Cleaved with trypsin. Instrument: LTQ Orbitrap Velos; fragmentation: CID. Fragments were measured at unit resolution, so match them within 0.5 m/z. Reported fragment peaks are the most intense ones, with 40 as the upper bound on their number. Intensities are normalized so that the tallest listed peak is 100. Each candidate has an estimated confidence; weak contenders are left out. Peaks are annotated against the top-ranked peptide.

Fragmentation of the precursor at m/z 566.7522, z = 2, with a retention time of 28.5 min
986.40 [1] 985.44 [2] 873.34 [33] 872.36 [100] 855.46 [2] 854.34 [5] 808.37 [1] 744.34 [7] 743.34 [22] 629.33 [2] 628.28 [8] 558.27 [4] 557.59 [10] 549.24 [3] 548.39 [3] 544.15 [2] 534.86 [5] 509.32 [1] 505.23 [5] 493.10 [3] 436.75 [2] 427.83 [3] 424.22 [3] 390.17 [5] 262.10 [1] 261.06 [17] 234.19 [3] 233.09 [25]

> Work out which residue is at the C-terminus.
It is lysine (K).

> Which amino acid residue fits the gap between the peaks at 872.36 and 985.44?
The peaks are 113.08 apart, matching leucine or isoleucine (L/I) with residue mass 113.08.

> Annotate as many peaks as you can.
ion	m/z
y_4	424.22
y_6 +GM(+15.99)	628.28
y_7 +D	743.34
y_8 +E	872.36
y_8++	436.75
y_9 +I	985.44
y_9++	493.10
b_3 +FIE	390.17
b_4 +D	505.23
b_9	986.40
y_8-H2O++	427.83
a_2	233.09
y_3 or b_2	261.06
prec-H2O++	557.59
y_6 isotope	629.33
y_7 isotope	744.34
y_8 isotope	873.34

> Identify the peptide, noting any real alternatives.
FIEDGM(+15.99)YGGK (secure, 99%)

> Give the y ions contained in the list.
y4, y6, y7, y8 and y9.

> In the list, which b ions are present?
b3, b4 and b9.

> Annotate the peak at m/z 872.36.
m/z 872.36 = y_8; the last 8 residues (EDGMYGGK), charge 1+.

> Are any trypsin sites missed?
No missed cleavages.